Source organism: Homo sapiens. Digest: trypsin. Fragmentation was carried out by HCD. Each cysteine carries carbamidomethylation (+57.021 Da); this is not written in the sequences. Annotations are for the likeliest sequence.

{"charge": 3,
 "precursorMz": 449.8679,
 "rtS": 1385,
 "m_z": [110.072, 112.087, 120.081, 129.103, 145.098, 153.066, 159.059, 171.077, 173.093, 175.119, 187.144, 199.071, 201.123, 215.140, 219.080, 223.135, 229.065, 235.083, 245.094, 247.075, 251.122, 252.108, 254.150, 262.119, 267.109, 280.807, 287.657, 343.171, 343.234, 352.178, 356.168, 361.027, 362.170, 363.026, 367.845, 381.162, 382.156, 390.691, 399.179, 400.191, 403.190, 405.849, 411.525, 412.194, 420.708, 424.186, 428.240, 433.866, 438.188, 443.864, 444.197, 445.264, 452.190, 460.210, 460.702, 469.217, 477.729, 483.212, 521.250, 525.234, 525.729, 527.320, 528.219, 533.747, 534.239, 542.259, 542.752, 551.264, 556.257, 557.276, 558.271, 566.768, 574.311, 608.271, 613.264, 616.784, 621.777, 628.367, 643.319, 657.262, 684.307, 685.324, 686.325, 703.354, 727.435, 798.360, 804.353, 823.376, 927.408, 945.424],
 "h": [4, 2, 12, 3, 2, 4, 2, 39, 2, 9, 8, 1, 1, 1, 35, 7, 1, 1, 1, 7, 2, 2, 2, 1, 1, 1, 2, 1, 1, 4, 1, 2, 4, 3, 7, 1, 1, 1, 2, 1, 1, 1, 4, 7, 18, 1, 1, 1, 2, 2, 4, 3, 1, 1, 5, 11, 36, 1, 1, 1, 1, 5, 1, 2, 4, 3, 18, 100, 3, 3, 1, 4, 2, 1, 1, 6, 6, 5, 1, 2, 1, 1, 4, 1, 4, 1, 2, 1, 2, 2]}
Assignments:
* 175.119 = y1 +R
* 445.264 = y3 +NR
* 223.135 = y3^2
* 574.311 = y4 +E
* 287.657 = y4^2
* 703.354 = y5 +E
* 352.178 = y5^2
* 420.708 = y6^2 +H
* 477.729 = y7^2 +N
* 551.264 = y8^2 +F
* 367.845 = y8^3
* 616.784 = y9^2 +M
* 411.525 = y9^3
* 247.075 = b2 +DM
* 428.240 = y3-NH3
* 557.276 = y4-NH3
* 686.325 = y5-NH3
* 343.171 = y5-H2O^2
* 823.376 = y6-NH3
* 412.194 = y6-NH3^2
* 469.217 = y7-NH3^2
* 542.259 = y8-H2O^2
* 542.752 = y8-NH3^2
* 608.271 = y9-NH3^2
* 229.065 = b2-H2O
* 219.080 = a2
* 443.864 = precursor-H2O^3
* 444.197 = precursor-NH3^3
* 252.108 = internal NH
* 262.119 = internal FN
* 267.109 = internal HE
* 399.179 = internal FNH
* 528.219 = internal FNHE
* 110.072 = immonium H
* 112.087 = immonium R-NH3
* 120.081 = immonium F
ID: DMFNHEENRR
Match confidence: firm
Formula: C54H82N20O19S
Theoretical neutral mass: 1346.5786 Da
Precursor mass error: +2.4 ppm
Share of listed intensity explained: 68%
Bonds covered: 8 of 9
From protein: Sprouty-related, EVH1 domain-containing protein 2 (SPRED2, Q7Z698)
Protein's organism: Homo sapiens
Neutral mass: 1346.582 Da